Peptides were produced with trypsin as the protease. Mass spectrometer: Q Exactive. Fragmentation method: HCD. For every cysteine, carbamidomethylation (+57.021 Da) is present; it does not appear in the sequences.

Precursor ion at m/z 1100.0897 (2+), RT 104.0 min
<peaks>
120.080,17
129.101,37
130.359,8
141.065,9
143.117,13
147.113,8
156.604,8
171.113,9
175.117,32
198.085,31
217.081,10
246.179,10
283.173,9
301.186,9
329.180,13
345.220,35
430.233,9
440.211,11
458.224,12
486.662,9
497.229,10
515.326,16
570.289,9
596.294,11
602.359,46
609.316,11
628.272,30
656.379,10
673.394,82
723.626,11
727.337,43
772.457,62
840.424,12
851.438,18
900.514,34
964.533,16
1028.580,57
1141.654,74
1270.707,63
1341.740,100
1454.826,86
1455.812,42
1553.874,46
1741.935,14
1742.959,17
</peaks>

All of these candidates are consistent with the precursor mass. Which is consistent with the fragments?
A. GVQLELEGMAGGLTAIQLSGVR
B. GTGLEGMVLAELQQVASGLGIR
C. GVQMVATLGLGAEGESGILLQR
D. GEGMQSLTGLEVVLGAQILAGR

Best fit: B
The b and y ion matches total 2 for A, 16 for B, 1 for C and 1 for D.

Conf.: 99%
Peak identities:
  175.12 y1
  345.22 y3
  515.33 y5
  602.36 y6
  673.39 y7
  772.46 y8
  900.51 y9
  1028.58 y10
  1141.65 y11
  1270.71 y12
  1341.74 y13
  1454.83 y14
  1553.87 y15
  1741.94 y17
  329.18 b4
  458.22 b5
  656.38 y7-NH3
  141.07 b2-H2O
  198.09 b3-H2O
  440.21 b5-H2O
  497.23 b6-H2O
  628.27 b7-H2O
  727.34 b8-H2O
  840.42 b9-H2O
  301.19 a4
  143.12 internal GL-CO
  171.11 internal GL